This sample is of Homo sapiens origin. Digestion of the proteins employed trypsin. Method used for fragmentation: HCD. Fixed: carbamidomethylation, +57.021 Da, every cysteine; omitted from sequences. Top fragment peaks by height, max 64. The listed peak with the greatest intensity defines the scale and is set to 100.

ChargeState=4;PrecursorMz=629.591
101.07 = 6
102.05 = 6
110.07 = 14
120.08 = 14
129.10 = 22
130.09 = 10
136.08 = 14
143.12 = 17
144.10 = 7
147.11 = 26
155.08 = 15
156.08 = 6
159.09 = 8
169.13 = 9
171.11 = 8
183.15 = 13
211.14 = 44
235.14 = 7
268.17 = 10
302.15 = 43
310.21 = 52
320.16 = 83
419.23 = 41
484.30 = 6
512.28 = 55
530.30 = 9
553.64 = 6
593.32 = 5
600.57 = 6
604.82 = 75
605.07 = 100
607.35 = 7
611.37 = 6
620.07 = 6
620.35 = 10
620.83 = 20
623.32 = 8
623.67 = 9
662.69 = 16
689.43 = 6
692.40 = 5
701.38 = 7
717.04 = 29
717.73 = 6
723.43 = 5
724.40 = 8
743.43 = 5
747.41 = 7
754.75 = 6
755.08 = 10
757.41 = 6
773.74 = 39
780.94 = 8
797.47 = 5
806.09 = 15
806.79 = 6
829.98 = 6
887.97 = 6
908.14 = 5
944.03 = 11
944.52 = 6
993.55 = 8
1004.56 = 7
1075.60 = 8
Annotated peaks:
- y21++++ M+1, 605.07
- y21++++, 604.82
- b5-H2O+, 512.28
- y20+++, 773.74
- y18+++, 717.04
- y1+, 147.11
- y1-H2O+, 129.10
- y17+++, 662.69
- y21+++, 806.09
- immonium H, 110.07
- immonium F, 120.08
- immonium Y, 136.08
- internal PGL, 268.17
- y19+++ M+1, 755.08
- y1-NH3+, 130.09
- b5+, 530.30
- a2+, 169.13
- y14+++, 553.64
- b9+, 944.52
- b6-H2O+, 611.37
- y19+++, 754.75
- immonium Q, 101.07
Top candidate: VPGLYVIDSIVRQSRHQFGTDK
ID confidence: 90%
Chemical formula: C112H179N33O33; Share of listed intensity explained: 47%; Taxon: Homo sapiens; Neutral mass: 2514.335 Da; Order not shown by the fragments: V6-D8, I10-D21